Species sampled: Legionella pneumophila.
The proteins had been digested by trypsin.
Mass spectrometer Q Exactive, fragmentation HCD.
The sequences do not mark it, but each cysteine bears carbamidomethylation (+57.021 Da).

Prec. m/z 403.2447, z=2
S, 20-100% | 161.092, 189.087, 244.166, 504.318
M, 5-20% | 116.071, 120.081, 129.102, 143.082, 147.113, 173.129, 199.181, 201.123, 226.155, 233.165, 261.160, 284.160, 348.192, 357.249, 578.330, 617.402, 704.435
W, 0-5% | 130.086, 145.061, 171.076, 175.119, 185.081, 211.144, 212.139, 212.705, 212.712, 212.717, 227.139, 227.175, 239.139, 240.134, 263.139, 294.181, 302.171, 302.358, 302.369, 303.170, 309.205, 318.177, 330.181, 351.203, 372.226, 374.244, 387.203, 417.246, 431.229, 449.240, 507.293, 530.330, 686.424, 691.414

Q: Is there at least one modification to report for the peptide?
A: None to report.

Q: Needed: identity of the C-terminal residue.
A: K (lysine).

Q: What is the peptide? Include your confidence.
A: TSIFIPK (almost certain)

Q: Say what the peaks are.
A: 147.113 [y1] | 244.166 [y2] | 357.249 [y3] | 504.318 [y4] | 617.402 [y5] | 309.205 [y5++] | 704.435 [y6] | 189.087 [b2] | 302.171 [b3] | 449.240 [b4] | 129.102 [y1-H2O] | 130.086 [y1-NH3] | 226.155 [y2-H2O] | 227.139 [y2-NH3] | 686.424 [y6-H2O] | 171.076 [b2-H2O] | 284.160 [b3-H2O] | 431.229 [b4-H2O] | 161.092 [a2] | 173.129 [SI-CO internal] | 201.123 [SI internal] | 211.144 [IP internal] | 233.165 [IF-CO internal] | 261.160 [IF internal] | 330.181 [SIF-H2O internal] | 348.192 [SIF internal] | 374.244 [IFI internal] | 120.081 [immonium F]

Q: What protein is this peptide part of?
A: DUF2490 domain-containing protein (I8Y58_001546, A0AAN5R549), residues 158 to 164 (not unique: other genes encoding it, 6).